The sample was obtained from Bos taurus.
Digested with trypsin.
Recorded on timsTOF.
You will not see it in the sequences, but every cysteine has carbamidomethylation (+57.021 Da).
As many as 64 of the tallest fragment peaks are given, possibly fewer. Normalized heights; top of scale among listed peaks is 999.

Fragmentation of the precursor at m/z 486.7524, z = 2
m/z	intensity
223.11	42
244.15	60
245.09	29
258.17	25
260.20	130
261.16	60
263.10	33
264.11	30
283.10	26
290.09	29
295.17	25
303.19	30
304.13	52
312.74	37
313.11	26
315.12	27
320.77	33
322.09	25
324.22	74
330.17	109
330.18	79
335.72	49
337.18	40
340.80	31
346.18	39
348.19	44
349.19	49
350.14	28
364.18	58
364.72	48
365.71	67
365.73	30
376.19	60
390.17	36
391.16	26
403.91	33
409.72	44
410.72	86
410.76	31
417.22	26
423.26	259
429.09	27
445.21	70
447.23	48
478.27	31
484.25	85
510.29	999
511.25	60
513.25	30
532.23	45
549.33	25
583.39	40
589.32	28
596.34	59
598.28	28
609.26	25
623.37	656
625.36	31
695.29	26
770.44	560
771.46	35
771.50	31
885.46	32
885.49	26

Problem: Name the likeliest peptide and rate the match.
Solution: SDFISYLK
Estimated confidence: 99%

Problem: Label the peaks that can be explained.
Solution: 510.29 is y4, 623.37 is y5, 770.44 is y6, 423.26 is y3, 260.20 is y2, 445.21 is b4-H2O, 511.25 is FISY internal, 261.16 is FI internal, 364.18 is ISY internal, 532.23 is b5-H2O, 263.10 is DF internal, 885.46 is y7, 350.14 is b3, 695.29 is b6-H2O

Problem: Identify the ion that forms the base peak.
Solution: The peak at m/z 510.29 comes from y4, that is, the last 4 residues (SYLK), charge 1+.

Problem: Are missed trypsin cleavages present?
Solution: Zero.

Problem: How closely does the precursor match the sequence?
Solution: Since the calculated m/z is 486.7555, the error works out to -6.3 ppm.

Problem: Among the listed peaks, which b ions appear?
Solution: b3.